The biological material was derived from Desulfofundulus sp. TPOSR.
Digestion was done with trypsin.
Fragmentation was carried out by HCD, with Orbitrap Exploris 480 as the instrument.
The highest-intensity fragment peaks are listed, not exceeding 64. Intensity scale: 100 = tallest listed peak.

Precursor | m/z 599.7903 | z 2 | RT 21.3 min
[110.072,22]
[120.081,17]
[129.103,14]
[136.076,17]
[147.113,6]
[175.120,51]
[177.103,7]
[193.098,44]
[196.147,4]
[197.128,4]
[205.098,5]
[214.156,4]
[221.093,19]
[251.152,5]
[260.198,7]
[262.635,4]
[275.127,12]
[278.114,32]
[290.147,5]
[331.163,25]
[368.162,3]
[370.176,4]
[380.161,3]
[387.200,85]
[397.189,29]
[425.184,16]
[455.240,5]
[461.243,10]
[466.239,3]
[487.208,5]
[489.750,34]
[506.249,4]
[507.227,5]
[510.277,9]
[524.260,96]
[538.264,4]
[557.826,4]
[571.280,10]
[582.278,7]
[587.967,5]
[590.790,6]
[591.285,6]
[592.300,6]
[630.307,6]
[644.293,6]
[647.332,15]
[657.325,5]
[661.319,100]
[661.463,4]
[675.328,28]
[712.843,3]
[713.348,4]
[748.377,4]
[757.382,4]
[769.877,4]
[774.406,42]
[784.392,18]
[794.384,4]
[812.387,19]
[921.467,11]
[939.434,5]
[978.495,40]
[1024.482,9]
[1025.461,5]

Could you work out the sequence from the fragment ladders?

The precursor at m/z 599.7903, charge 2+, has a neutral mass of 1197.566 Da.

The y ions, taken from the C-terminus, build up from water plus a proton (19.018):
y1 175.120: +156.102 = R
y2 290.147: +115.027 = D
y3 387.200: +97.053 = P
y4 524.260: +137.060 = H
y5 661.319: +137.059 = H
y6 774.406: +113.087 = L/I
y7 921.467: +147.061 = F
y8 978.495: +57.028 = G
What is left from the last y ion to MH+: 220.08 = perhaps G + Y (order unknown)

For the b series, read from the N-terminus and start from a proton (1.007):
b2 221.093: +220.086 = perhaps G + Y (order unknown)
b3 278.114: +57.021 = G
b4 425.184: +147.070 = F
b5 538.264: +113.080 = L/I
b6 675.328: +137.064 = H
b7 812.387: +137.059 = H
Between the last b ion and the whole peptide (MH+ - H2O): 368.18 = a stretch that the mass alone does not identify

So far the sequence reads <220.086>GFLHHPDR, with masses in place of the unread parts. Leu and Ile weigh the same, so both are written L.

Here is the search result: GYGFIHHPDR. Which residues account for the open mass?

GY weighs 220.085, for the gap of 220.086.
The whole peptide comes to 1197.568 Da, against 1197.566 measured.

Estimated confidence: 0.90
Peak assignments: [(110.07, "immonium H"), (120.08, "immonium F"), (136.08, "immonium Y"), (175.12, "y1"), (177.10, "internal-GF-28"), (193.10, "a2"), (205.10, "internal-GF"), (221.09, "b2"), (251.15, "internal-IH"), (275.13, "internal-HH"), (278.11, "b3"), (290.15, "y2"), (331.16, "y5(2+)"), (368.16, "internal-YGF"), (370.18, "y3-17"), (387.20, "y3"), (397.19, "a4"), (425.18, "b4"), (455.24, "internal-GFIH"), (461.24, "y7(2+)"), (487.21, "internal-HHPD"), (489.75, "y8(2+)"), (506.25, "y4-18"), (510.28, "a5"), (524.26, "y4"), (538.26, "b5"), (571.28, "y9(2+)"), (590.79, "parent-18(2+)"), (591.29, "parent-17(2+)"), (644.29, "y5-17"), (647.33, "a6"), (661.32, "y5"), (675.33, "b6"), (757.38, "y6-17"), (774.41, "y6"), (784.39, "a7"), (794.38, "b7-18"), (812.39, "b7"), (921.47, "y7"), (978.50, "y8")]